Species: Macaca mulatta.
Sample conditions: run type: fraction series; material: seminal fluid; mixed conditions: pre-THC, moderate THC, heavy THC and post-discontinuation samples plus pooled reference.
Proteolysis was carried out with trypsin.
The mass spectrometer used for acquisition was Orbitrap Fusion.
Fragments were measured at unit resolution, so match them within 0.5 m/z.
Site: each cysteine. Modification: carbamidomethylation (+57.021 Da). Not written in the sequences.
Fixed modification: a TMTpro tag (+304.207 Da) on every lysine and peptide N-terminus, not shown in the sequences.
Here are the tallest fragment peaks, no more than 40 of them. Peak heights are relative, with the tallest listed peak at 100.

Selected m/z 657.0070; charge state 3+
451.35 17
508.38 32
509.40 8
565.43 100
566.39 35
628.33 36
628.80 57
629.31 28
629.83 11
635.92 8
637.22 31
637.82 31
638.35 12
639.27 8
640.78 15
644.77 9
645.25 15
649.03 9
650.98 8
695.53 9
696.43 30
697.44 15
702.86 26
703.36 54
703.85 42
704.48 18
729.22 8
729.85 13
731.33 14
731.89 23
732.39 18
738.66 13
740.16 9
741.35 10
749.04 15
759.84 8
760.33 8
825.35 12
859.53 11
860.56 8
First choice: FM(+15.99)LCAGSWMGGK - 60%; alternatively FMLCAGSWM(+15.99)GGK - 35%
These differ only in where the modification sits.
Interpreted peaks under the best match: 451.35 = y1, 508.38 = y2, 509.40 = y2 13C, 565.43 = y3, 566.39 = y3 13C, 628.33 = b8-18^2, 637.22 = b8^2, 696.43 = y4, 697.44 = y4 13C, 702.86 = b9^2, 731.33 = b10^2